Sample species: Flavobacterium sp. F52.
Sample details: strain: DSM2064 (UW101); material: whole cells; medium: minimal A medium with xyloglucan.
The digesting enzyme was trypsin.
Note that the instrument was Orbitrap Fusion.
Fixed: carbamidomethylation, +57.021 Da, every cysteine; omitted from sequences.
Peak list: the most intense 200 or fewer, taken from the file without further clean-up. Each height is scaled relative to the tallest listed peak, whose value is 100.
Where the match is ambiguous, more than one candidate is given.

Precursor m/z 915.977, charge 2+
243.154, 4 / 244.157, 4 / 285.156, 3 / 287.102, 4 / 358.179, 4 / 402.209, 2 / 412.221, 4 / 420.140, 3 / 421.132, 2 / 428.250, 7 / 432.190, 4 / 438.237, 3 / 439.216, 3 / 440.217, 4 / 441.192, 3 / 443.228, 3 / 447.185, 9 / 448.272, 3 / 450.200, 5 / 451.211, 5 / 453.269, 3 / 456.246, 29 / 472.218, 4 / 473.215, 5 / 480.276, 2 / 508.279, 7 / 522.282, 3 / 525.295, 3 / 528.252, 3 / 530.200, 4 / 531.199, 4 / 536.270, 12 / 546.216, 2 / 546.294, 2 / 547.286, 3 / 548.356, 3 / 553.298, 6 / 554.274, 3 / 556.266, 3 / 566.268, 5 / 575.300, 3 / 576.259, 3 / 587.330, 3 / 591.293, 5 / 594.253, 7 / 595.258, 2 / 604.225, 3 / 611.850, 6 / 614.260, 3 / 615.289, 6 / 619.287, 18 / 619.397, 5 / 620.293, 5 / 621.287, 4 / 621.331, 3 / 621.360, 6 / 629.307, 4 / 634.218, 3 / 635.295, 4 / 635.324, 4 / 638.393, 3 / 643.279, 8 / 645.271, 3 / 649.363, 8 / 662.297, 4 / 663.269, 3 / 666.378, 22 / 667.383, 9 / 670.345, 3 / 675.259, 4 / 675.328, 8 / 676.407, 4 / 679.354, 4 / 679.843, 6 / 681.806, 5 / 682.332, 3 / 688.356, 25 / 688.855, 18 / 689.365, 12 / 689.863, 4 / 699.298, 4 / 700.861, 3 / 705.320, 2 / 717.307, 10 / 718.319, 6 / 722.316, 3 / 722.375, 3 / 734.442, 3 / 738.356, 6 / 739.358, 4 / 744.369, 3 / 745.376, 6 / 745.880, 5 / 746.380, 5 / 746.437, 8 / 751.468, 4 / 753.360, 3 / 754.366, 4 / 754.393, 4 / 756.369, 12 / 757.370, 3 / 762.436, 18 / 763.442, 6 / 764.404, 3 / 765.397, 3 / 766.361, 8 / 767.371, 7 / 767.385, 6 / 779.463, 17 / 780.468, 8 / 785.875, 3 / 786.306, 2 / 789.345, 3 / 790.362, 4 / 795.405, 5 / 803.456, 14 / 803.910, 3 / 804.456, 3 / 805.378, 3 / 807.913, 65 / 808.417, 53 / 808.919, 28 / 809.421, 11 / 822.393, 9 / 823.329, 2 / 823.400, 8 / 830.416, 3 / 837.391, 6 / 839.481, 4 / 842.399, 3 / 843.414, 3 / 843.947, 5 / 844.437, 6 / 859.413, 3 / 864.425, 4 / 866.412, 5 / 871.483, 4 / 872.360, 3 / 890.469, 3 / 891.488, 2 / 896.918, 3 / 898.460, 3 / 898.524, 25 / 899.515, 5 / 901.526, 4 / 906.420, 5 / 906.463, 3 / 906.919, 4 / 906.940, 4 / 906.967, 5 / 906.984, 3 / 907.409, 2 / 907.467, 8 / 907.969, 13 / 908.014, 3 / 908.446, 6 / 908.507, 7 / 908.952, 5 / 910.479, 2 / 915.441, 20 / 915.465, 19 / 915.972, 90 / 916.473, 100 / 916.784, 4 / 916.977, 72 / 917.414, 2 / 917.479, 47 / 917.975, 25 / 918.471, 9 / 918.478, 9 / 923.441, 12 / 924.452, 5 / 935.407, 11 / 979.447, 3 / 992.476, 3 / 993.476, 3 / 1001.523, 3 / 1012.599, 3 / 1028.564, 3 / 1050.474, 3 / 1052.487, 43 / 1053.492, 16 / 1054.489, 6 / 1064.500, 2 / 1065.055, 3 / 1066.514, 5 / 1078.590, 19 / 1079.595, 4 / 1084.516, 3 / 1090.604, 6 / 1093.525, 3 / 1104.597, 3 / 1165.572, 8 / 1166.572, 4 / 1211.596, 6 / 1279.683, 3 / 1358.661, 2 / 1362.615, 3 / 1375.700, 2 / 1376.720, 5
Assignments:
546.294 y4
675.328 y5 +E
822.393 y6 +F
923.441 y7 +T
1052.487 y8 +E
1165.572 y9 +I
1375.700 y11 +PL
688.356 y11++
745.376 y12++ +N
456.246 b4
553.298 b5 +P
666.378 b6 +L
779.463 b7 +I
908.507 b8 +E
805.378 y6-NH3
906.420 y7-NH3
1358.661 y11-NH3
679.354 y11-H2O++
679.843 y11-NH3++
438.237 b4-H2O
439.216 b4-NH3
536.270 b5-NH3
649.363 b6-NH3
762.436 b7-NH3
891.488 b8-NH3
428.250 a4
751.468 a7
906.967 precursor-H2O++
907.467 precursor-NH3++
915.972 precursor++
453.269 int PLIE
667.383 b6 isotope
688.855 y11++ isotope
745.880 y12++ isotope
746.380 y12++ 2nd isotope
763.442 b7-NH3 isotope
780.468 b7 isotope
823.400 y6 isotope
907.969 precursor-NH3++ isotope
916.473 precursor++ isotope
916.977 precursor++ 2nd isotope
917.479 precursor++ 3rd isotope
924.452 y7 isotope
1053.492 y8 isotope
1054.489 y8 2nd isotope
1166.572 y9 isotope
Ranking: {"LLDNPLIETFEELER": 0.99}
Modifications: none; Chemical formula: C82H131N19O28; Monoisotopic mass: 1829.9411 Da; Explained intensity: 44%; Backbone bonds with an ion: 9 of 14; Order taken from the database: L1-D3, E12-R15